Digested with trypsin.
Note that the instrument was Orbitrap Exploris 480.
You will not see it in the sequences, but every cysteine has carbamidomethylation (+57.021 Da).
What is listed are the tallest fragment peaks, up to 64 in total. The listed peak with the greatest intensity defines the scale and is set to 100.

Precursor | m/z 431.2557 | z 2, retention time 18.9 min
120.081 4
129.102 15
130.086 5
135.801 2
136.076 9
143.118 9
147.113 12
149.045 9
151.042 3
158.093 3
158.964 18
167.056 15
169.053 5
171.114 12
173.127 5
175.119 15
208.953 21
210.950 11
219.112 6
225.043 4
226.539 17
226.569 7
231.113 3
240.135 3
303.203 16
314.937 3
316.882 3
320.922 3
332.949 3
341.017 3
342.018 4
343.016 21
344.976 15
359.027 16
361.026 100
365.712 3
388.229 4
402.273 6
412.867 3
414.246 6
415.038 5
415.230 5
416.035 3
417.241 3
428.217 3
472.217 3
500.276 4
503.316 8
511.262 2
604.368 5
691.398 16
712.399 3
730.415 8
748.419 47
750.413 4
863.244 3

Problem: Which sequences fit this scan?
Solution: LGSTTVGVK
Confidence: 99%
Alternative assignments: -

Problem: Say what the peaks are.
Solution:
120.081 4 n/a
129.102 15 y(1)-H2O
130.086 5 y(1)-NH3
135.801 2 n/a
136.076 9 n/a
143.118 9 a(2)
147.113 12 y(1)
149.045 9 n/a
151.042 3 n/a
158.093 3 n/a
158.964 18 n/a
167.056 15 n/a
169.053 5 n/a
171.114 12 b(2)
173.127 5 n/a
175.119 15 n/a
208.953 21 n/a
210.950 11 n/a
219.112 6 n/a
225.043 4 n/a
226.539 17 n/a
226.569 7 n/a
231.113 3 n/a
240.135 3 b(3)-H2O
303.203 16 y(3)
314.937 3 n/a
316.882 3 n/a
320.922 3 n/a
332.949 3 n/a
341.017 3 n/a
342.018 4 n/a
343.016 21 n/a
344.976 15 n/a
359.027 16 n/a
361.026 100 n/a
365.712 3 y(8)-H2O++
388.229 4 n/a
402.273 6 y(4)
412.867 3 n/a
414.246 6 n/a
415.038 5 n/a
415.230 5 n/a
416.035 3 n/a
417.241 3 n/a
428.217 3 n/a
472.217 3 n/a
500.276 4 n/a
503.316 8 y(5)
511.262 2 n/a
604.368 5 y(6)
691.398 16 y(7)
712.399 3 n/a
730.415 8 y(8)-H2O
748.419 47 y(8)
750.413 4 n/a
863.244 3 n/a

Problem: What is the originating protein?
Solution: Proteasome subunit alpha type (DAEQUDRAFT_663232, A0A165T2Z9, Daedalea quercina), residues 33 to 41; the same sequence is also encoded elsewhere (other genes: 1).

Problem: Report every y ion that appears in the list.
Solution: y1, y3, y4, y5, y6, y7 and y8.